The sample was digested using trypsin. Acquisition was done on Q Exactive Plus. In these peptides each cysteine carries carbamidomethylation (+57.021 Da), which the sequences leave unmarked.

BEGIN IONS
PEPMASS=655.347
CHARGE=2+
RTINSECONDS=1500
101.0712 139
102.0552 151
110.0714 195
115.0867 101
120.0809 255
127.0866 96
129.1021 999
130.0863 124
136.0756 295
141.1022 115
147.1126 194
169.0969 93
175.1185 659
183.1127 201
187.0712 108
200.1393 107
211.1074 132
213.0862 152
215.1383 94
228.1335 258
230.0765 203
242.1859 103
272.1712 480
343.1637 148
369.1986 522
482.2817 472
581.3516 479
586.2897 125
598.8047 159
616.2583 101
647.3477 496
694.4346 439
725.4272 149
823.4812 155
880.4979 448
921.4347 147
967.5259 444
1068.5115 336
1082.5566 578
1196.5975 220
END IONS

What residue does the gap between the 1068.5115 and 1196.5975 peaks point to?
A residue mass of 128.0950, that of lysine (K), matches the observed gap of 128.0860.

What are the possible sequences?
LKFYETGQAPR
Confidence in the match: very strong

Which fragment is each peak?
101.0712 → imm(Q)
102.0552 → imm(E)
120.0809 → imm(F)
136.0756 → imm(Y)
175.1185 → y1
242.1859 → b2
272.1712 → y2
598.8047 → y10(2+)
921.4347 → y8
1068.5115 → y9
1196.5975 → y10

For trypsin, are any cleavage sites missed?
Number missed: 1, directly after K2.

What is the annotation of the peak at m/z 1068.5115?
The annotation at m/z 1068.5115 is y9, which stands for the last 9 residues (FYETGQAPR), charge 1+.

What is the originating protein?
Nucleolar protein 56 (PTTT1_LOCUS44612, A0A8J9X636), residues 94 to 104.

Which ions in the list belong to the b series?
b2.